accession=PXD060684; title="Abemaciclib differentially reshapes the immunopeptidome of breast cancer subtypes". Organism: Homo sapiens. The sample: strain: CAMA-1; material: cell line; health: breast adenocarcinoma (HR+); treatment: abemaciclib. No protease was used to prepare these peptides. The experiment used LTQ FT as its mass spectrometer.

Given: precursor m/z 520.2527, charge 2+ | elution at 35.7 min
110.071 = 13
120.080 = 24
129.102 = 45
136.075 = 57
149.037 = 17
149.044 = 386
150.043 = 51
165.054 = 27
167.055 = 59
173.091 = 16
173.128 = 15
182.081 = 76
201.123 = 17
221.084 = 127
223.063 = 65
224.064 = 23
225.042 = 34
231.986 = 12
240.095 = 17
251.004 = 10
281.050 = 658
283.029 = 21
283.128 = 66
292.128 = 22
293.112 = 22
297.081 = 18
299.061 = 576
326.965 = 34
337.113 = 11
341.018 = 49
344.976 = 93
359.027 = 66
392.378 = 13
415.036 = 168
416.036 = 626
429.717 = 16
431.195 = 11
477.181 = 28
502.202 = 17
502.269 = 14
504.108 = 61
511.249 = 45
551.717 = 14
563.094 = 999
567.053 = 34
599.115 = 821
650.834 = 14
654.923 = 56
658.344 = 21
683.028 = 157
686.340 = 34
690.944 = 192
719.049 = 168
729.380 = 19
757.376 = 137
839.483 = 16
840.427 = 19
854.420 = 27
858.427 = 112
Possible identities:
#1 GQQRCIATY	90%
Modifications: none; Chemical formula: C43H70N14O14S; Precursor mass error: -0.8 ppm; Cleavages seen: 4 of 8; Protein: WD repeat-containing protein 48 (WDR48, Q8TAF3)
Peaks accounted for: y1 +Y = 182.081, y2 +T = 283.128, y7 = 854.420, b6 = 686.340, b7 +A = 757.376, b8 +T = 858.427, b8 2+ = 429.717, a6 = 658.344, a7 = 729.380, precursor-H2O 2+ = 511.249, imm Y = 136.075